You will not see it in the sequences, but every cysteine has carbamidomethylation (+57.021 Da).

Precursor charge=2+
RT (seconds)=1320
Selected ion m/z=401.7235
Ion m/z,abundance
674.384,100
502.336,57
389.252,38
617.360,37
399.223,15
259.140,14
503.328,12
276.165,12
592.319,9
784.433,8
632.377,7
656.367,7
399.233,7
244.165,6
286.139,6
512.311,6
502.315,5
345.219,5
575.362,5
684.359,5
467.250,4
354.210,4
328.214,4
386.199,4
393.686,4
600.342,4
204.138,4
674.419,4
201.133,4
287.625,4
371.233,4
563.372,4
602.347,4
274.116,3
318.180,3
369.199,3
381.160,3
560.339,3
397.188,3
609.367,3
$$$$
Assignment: GAGDLLTR (0.99)
Monoisotopic mass: 801.4345 Da | Precursor mass error: -2.5 ppm | Intensity explained: 66% | Bonds covered: 5 of 7 | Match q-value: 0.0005 | Neutral mass: 801.432 Da | Stretches of unproven order: G1-A2, T7-R8
Fragment assignments: 674.384 is y6+ | 502.336 is y4+ | 389.252 is y3+ | 617.360 is y5+ | 399.223 is internal GDLL | 259.140 is y2-NH3+ | 276.165 is y2+ | 656.367 is y6-H2O+ | 286.139 is internal GDL | 600.342 is y5-NH3+

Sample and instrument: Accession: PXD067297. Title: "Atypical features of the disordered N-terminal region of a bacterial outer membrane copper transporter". Taxon: Caulobacter vibrioides NA1000. Recorded for this sample: strain: NA1000; medium: PYE. Proteolytic enzyme: trypsin. The experiment used timsTOF Pro as its mass spectrometer.